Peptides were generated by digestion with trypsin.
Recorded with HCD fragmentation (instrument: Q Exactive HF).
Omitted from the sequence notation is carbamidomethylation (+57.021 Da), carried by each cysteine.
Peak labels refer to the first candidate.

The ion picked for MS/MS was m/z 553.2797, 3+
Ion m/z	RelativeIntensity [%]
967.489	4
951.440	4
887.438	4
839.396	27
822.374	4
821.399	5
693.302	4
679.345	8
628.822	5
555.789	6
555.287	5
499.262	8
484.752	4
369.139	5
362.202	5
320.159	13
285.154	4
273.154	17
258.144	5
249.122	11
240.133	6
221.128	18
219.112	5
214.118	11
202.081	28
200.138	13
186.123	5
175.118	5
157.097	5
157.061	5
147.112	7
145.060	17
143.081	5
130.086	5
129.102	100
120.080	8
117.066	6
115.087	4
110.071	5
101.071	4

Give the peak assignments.
mz,ion
129.102,y1-H2O
202.081,b3
839.396,y7
145.060,b2
320.159,internal-TFA
214.118,internal-GGV
499.262,y4
679.345,y12²⁺
120.080,imm. F
147.112,y1
117.066,a2
555.789,y10²⁺ 13C
555.287,y10²⁺
362.202,y3
628.822,y11²⁺
258.144,y2-NH3
130.086,y1-NH3
110.071,imm. H
101.071,imm. Q
967.489,y8
822.374,y7-NH3

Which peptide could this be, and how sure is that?
SGGVTFAAKPQDHSQK (0.99)

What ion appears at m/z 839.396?
The peak at m/z 839.396 is assigned to y7, which represents the last 7 residues (PQDHSQK), charge 1+.

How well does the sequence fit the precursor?
The m/z should be 553.2813 in theory, so the error is -2.8 ppm.

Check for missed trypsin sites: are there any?
None.

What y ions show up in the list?
y1, y3, y4, y7, y8, y10, y11 and y12.